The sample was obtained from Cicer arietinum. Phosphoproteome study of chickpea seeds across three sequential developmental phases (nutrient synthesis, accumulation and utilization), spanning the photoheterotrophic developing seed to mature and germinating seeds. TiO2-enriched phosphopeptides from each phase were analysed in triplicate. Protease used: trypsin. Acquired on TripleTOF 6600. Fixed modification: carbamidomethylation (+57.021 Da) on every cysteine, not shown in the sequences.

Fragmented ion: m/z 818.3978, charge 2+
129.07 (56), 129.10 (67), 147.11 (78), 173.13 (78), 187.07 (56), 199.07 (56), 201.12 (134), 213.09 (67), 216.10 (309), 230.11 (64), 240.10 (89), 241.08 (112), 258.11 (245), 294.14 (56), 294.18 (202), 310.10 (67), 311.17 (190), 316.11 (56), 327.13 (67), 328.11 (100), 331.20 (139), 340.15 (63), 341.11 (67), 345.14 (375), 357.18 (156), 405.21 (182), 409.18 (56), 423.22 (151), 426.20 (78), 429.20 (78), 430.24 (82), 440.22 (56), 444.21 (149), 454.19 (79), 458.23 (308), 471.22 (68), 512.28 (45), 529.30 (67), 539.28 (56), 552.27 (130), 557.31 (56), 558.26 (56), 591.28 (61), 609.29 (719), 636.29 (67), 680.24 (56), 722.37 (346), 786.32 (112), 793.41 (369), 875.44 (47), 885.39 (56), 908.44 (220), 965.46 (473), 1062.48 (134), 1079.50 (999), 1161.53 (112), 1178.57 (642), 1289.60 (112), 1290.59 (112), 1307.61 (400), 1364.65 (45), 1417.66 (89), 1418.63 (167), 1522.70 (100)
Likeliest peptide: ISQEVNGDALGEEFK
Estimated probability: 0.99
PTMs: none | Calculated mass: 1634.7788 Da | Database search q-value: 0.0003 | Observed mass: 1634.781 Da | Order not shown by the fragments: none
Fragment matches:
ion	m/z
y1-H2O	129.10
y1	147.11
a2	173.13
b2	201.12
internal SQ	216.10
internal QE-CO	230.11
internal QE-H2O	240.10
internal QE	258.11
y2	294.18
b3-H2O	311.17
internal GEE	316.11
internal SQE-H2O	327.13
internal SQE	345.14
internal QEV	357.18
y3-H2O	405.21
y3	423.22
internal LGEE	429.20
b4-H2O	440.22
internal SQEV	444.21
b4	458.23
internal QEVN	471.22
b5-H2O	539.28
y4	552.27
y5-H2O	591.28
y5	609.29
y6	722.37
y7	793.41
y8	908.44
y9	965.46
y10-NH3	1062.48
y10	1079.50
y11-NH3	1161.53
y11	1178.57
y12-H2O	1289.60
y12-NH3	1290.59
y12	1307.61
y13-H2O	1417.66
y13-NH3	1418.63
y14	1522.70